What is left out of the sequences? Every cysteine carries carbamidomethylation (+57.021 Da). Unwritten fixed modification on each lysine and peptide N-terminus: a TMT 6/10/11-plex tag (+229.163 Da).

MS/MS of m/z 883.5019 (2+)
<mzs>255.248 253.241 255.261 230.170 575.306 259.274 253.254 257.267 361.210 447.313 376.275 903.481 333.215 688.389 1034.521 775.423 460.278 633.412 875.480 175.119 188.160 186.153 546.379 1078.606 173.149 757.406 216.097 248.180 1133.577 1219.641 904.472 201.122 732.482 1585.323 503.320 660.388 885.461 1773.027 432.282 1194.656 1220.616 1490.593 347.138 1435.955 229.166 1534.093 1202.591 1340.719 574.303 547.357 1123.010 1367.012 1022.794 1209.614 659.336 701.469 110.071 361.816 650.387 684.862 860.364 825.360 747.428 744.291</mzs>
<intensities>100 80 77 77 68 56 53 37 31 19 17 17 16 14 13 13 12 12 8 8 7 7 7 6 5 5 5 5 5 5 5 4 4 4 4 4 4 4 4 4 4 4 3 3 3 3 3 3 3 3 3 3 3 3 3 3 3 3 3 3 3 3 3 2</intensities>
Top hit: MVDISQMVSVAK (0.99)
Modified residues: only the fixed ones | Intensity explained: 40% | Backbone bonds with an ion: 11 of 11 | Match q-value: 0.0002 | Neutral mass: 1764.989 Da
Annotation:
230.170 → whole tag
575.306 → b3
361.210 → b1
447.313 → y2
376.275 → y1
903.481 → b6
333.215 → a1
688.389 → b4
1034.521 → b7
775.423 → b5
460.278 → b2
633.412 → y4
875.480 → a6
546.379 → y3
1078.606 → y8
757.406 → b5-H2O
732.482 → y5
885.461 → b6-H2O
432.282 → a2
1220.616 → b9
347.138 → internal-SQM
747.428 → a5

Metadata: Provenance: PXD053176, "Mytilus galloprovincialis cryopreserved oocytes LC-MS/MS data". The sample under study is from Mytilus galloprovincialis. Conditions of this sample: material: oocytes; multiplexed conditions: seawater control, DMSO 1.5 M, ethylene glycol 1.5 M, each cryoprotectant with flash freezing or monitored slow freezing; fraction: 7. Enzymatic digestion was performed using trypsin. The mass spectrometer used for acquisition was LTQ Orbitrap Elite.